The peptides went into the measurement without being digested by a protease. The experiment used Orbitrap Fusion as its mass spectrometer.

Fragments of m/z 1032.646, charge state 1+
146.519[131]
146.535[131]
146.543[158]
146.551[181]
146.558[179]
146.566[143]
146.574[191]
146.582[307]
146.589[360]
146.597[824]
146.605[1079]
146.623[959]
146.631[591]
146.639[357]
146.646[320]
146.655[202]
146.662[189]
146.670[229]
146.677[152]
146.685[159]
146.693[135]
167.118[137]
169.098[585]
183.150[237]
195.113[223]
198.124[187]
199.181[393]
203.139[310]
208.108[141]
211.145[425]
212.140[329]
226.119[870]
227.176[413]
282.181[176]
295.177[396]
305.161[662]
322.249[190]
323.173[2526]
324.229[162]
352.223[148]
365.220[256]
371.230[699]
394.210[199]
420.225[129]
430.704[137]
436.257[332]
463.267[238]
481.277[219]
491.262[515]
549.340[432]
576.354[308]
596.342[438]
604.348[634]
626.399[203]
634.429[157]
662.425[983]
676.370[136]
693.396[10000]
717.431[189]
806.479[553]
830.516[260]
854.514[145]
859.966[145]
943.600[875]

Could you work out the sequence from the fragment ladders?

With a charge of 1+, the precursor at m/z 1032.646 amounts to 1031.639 Da as a neutral molecule.

y series, C-terminal end first, starting from the mass of water plus a proton (19.018):
y2 203.139: +184.121 = a gap, perhaps A + L/I
y4 371.230: +168.091 = a gap, perhaps A + P
y6 596.342: +225.112 = a gap, perhaps P + Q
y7 693.396: +97.054 = P
y8 806.479: +113.083 = L/I
Mass difference, last y ion to MH+: 226.17 = perhaps L/I + L/I

Start at 1.007 (a proton) and follow the b series from the N-terminus:
b2 227.176: +226.169 = perhaps L/I + L/I
b ion 662.425: +435.249 = an unread stretch
b ion 830.516: +168.091 = a gap, perhaps A + P
b ion 943.600: +113.084 = L/I
Delta (MH+ - H2O - last b): 71.04 = A

Sequence with mass gaps: [gap 226.169]LP[gap 225.112][gap 168.091]LA. Read L as L or I.

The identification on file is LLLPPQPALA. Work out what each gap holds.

- LL: calculated 226.168, observed 226.169
- PQ: calculated 225.111, observed 225.112
- PA: calculated 168.090, observed 168.091
The peptide's calculated mass is 1031.638 Da.

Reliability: 99%
Peak identities:
y(2)	203.14
y(4)	371.23
y(6)	596.34
y(7)	693.40
y(8)	806.48
b(2)	227.18
b(6)	662.43
b(8)	830.52
b(9)	943.60
y(7)-NH3	676.37
a(2)	199.18
a(6)	634.43
int. PP-CO	167.12
int. PA	169.10
int. LP-CO	183.15
int. PP	195.11
int. PQ-CO	198.12
int. LP	211.15
int. PQ	226.12
int. PAL	282.18
int. PPQ	323.17
int. LLP	324.23
int. PQPA	394.21
int. PPQP	420.23
int. LPPQ	436.26
int. PPQPA	491.26
int. PPQPAL	604.35